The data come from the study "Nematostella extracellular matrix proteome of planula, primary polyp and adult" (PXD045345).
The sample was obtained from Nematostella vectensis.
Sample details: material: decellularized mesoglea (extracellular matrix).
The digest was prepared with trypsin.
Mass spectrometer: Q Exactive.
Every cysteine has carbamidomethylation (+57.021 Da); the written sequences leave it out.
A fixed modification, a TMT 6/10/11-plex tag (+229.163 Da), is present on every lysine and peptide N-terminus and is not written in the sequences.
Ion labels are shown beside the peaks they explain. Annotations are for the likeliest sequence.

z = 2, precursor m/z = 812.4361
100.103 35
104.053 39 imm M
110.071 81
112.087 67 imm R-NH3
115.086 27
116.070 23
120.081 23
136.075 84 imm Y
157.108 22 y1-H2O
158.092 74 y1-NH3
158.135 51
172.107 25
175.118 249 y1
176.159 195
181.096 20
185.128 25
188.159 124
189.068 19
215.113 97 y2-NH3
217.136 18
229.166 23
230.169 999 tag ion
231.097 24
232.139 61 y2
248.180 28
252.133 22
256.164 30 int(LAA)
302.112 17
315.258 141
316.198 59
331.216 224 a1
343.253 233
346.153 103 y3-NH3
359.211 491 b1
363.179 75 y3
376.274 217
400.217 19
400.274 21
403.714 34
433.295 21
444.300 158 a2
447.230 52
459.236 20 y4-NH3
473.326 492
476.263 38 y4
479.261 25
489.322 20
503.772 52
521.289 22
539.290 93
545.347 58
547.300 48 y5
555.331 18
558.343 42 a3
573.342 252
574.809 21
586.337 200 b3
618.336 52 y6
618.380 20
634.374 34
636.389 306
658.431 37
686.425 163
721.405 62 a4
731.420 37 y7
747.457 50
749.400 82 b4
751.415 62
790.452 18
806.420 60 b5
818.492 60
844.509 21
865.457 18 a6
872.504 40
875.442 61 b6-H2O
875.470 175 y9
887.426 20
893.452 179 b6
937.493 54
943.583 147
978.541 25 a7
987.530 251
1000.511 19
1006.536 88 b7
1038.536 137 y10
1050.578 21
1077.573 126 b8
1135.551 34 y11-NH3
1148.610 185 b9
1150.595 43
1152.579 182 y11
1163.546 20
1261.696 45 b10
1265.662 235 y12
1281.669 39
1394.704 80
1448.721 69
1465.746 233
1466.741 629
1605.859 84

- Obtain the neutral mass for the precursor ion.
  1622.858 Da, found by subtracting 1.00728 from the m/z and multiplying the difference by 2.

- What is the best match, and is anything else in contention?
  ELNYGSLAAIMGR
Posterior probability: 99%
Other contenders: none found